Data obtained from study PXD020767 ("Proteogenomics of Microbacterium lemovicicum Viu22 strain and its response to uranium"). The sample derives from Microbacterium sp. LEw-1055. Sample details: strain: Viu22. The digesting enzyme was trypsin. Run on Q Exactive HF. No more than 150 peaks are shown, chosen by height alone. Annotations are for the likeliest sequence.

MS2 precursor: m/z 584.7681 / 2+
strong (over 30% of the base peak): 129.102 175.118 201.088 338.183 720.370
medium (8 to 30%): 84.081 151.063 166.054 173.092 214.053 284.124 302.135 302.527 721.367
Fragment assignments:
ion	m/z
y1 +R	175.118
y2 +Y	338.183
y6	720.370
b2 +AE	201.088
b3 +T	302.135
b3-H2O	284.124
a2	173.092
y6 13C	721.367
Interpretation: AETM[+15.9949]PLGDYR (prob. 99%)
Mods: oxidation on M4 | Formula: C49H77N13O18S | Precursor mass error: -1.2 ppm | Backbone bonds with an ion: 5 of 9 | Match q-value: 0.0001 | Order not shown by the fragments: A1-E2, P5-D8